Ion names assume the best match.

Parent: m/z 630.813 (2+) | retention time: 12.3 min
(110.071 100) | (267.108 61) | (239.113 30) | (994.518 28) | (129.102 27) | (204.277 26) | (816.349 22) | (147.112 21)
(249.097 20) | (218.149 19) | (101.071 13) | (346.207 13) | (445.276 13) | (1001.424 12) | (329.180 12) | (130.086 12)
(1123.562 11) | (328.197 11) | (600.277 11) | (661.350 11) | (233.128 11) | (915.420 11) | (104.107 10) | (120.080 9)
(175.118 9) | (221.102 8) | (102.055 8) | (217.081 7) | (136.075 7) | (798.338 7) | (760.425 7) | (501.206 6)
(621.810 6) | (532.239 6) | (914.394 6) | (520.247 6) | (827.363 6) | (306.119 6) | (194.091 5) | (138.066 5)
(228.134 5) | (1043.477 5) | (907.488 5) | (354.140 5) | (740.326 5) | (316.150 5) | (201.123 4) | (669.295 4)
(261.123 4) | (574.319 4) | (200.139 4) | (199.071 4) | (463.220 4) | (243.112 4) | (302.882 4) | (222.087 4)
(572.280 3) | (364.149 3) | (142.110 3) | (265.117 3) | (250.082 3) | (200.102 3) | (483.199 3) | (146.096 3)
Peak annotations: 101.071 immonium Q; 102.055 immonium E; 110.071 immonium H; 120.080 immonium F; 129.102 y1-H2O; 130.086 y1-NH3; 147.112 y1; 199.071 int(ES-H2O); 200.102 int(QA); 200.139 y2-H2O; 201.123 y2-NH3; 217.081 int(ES); 218.149 y2; 228.134 int(VQ); 239.113 a2; 249.097 b2-H2O; 267.108 b2; 316.150 int(VSE); 328.197 y3-H2O; 329.180 y3-NH3; 346.207 y3; 354.140 b3; 364.149 int(ESF); 445.276 y4; 463.220 int(ESFV); 483.199 b4-H2O; 501.206 b4; 572.280 a5; 574.319 y5; 600.277 b5; 621.810 precursor-H2O++; 661.350 y6; 669.295 b6-H2O; 760.425 y7; 798.338 b7-H2O; 816.349 b7; 907.488 y8; 915.420 b8; 994.518 y9; 1043.477 b9; 1123.562 y10
Matches:
- HESFVSEVQAK | 0.99
PTMs: none
Monoisotopic mass: 1259.6146 Da
Explained intensity: 78%
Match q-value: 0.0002
From protein: Spectrin alpha chain, erythrocytic 1 (Spta1, P08032)
Location: 92-102
Species: Mus musculus

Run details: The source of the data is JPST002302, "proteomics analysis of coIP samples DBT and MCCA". Species: Mus musculus. Experimental condition: genotype: wild type; treatment: anti-MCCA antibody pull-down. The digesting enzyme was trypsin. Mass spectrometer: Q Exactive. Fragmentation method: HCD.